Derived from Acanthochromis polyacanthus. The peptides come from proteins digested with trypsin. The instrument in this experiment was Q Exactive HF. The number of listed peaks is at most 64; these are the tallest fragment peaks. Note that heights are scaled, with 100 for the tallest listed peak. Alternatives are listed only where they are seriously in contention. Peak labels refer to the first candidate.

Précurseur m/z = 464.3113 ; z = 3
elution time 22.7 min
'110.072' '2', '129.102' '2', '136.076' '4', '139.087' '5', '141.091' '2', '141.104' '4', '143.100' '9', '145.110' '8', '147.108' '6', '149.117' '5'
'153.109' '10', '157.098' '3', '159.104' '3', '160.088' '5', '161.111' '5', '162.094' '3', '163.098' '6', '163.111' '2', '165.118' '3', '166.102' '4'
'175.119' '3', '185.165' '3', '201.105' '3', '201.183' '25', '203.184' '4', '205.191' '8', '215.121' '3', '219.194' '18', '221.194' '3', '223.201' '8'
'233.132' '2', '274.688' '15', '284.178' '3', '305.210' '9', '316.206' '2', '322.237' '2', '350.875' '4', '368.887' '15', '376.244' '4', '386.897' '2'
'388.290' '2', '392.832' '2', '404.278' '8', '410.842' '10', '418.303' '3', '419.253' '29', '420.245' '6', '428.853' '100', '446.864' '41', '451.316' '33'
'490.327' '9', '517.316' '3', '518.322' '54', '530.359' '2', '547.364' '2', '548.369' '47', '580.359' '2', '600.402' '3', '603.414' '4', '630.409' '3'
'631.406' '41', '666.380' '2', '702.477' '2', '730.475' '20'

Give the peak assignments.
y1: 451.32
y2: 548.37
y2 2+: 274.69
b1: 419.25
b2: 518.32
b3: 631.41
b4: 730.48
y2-H2O: 530.36
a2: 490.33
a3: 603.41
a4: 702.48
intact tag: 305.21

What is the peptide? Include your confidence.
1. (+304.21)-NVIVIPK(+304.21) (confident, 99%)

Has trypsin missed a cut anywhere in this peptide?
Count: 0.